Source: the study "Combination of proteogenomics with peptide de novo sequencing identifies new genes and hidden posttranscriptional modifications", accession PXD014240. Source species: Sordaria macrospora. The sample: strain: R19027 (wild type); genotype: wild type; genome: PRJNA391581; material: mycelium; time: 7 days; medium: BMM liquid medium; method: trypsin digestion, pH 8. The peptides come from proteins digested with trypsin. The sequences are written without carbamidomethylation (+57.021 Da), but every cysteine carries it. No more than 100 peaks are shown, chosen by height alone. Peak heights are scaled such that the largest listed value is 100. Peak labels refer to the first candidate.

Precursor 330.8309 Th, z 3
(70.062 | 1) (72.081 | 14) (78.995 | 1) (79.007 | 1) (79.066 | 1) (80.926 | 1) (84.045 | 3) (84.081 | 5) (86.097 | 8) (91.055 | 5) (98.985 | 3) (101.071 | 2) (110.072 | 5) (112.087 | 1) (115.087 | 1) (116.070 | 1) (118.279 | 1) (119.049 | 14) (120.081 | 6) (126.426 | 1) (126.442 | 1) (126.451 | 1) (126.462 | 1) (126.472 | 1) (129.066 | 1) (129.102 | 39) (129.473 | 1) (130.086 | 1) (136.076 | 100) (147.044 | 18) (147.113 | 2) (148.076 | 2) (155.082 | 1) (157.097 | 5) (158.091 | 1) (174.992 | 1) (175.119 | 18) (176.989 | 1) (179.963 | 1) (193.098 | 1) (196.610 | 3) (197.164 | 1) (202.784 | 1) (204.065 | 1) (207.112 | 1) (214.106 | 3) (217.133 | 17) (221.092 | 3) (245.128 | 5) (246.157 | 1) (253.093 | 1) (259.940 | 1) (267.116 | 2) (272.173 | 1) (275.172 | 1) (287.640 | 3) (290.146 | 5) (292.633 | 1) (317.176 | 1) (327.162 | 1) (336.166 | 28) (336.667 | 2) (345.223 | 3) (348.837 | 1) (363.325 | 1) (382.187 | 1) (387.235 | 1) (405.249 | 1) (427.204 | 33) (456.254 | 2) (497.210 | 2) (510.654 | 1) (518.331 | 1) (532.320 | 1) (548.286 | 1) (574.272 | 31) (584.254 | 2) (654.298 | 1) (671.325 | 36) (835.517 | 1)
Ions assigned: 175.119: y1; 290.146: y2; 427.204: y3; 214.106: y3++; 574.272: y4; 287.640: y4++; 671.325: y5; 336.166: y5++; 221.092: b2; 158.091: y1-NH3; 654.298: y5-NH3; 327.162: y5-H2O++; 193.098: a2; 129.102: internal GV-CO; 157.097: internal GV; 217.133: internal PF-CO; 245.128: internal PF; 253.093: internal HD; 382.187: internal PFH; 497.210: internal PFHD; 72.081: immonium V; 110.072: immonium H; 112.087: immonium R-NH3; 120.081: immonium F; 136.076: immonium Y; 336.667: y5++ iso1
Hits:
1) YGVPFHDR | near certain, 99%
Chemical formula: C46H63N13O12 | Calculated monoisotopic mass: 989.4719 Da | Explained intensity: 79% | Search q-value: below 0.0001 | From protein: Ribosomal protein S35, mitochondrial (SMACR_06823, A0A8S8ZPT9) | Measured neutral mass: 989.471 Da | Order taken from the database: Y1-G2